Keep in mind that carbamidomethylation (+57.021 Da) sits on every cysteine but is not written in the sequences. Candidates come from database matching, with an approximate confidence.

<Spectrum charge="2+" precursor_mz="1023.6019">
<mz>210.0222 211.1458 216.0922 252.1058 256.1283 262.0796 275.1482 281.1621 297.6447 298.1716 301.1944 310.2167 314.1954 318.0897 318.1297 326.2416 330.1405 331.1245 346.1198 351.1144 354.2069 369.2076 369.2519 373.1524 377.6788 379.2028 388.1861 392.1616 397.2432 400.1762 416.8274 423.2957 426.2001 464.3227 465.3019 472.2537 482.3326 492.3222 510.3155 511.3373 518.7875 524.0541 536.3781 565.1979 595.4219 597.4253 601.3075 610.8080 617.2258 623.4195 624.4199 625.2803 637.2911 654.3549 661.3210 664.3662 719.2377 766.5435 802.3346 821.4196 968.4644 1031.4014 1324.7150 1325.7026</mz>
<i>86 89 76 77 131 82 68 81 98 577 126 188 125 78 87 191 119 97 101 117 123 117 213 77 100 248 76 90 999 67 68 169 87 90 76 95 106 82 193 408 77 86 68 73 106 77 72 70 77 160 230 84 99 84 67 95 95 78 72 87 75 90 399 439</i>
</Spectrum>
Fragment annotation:
b4 397.2432
b3 298.1716
y13 1324.7150
a4 369.2519
int. LVI 326.2416
int. PLVI 423.2957
b6 623.4195
a6 595.4219
y13-17^2 654.3549
b5-18 492.3222
int. PLVIL 536.3781
Peptide call: SPLVILVPTAAQPTDILAAR
Match confidence: 60%

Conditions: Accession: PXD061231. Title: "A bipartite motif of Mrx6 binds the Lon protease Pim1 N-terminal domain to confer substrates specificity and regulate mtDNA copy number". The origin of the sample is Saccharomyces cerevisiae. Recorded for this sample: material: mitochondria. The enzyme used for digestion was trypsin. Instrument for these spectra: impact II. Processing: isotope clusters collapsed and converted to charge 1; other peaks left as measured.